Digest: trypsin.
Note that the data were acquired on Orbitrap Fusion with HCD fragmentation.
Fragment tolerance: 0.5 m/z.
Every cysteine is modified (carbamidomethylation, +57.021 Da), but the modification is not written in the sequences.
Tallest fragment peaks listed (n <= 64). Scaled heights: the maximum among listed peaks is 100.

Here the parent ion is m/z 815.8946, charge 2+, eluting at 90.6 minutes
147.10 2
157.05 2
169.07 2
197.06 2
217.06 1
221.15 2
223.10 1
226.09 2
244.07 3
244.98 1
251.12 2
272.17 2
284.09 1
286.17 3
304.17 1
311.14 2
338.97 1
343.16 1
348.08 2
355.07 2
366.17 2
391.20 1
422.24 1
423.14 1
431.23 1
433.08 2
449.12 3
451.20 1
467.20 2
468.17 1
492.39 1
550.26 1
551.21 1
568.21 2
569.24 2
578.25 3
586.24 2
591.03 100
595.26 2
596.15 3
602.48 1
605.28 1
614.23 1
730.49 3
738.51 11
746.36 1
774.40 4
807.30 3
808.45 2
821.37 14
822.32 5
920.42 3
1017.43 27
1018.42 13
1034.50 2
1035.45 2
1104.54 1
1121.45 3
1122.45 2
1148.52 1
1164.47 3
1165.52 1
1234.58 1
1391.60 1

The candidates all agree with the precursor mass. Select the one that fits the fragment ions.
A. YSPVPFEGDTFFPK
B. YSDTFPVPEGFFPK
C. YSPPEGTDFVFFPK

The answer is B. Count the b and y ions that match: 5 for A, 12 for B and 5 for C.

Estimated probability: 0.99
Annotation: y2+ (244.07), b2+ (251.12), b3+ (366.17), b4-H2O+ (449.12), b4+ (467.20), y5-NH3+ (578.25), a5+ (586.24), b5-H2O+ (596.15), y7+ (821.37), y7+ M+1 (822.32), y8+ (920.42), y9+ (1017.43), y10+ (1164.47), y10+ M+1 (1165.52)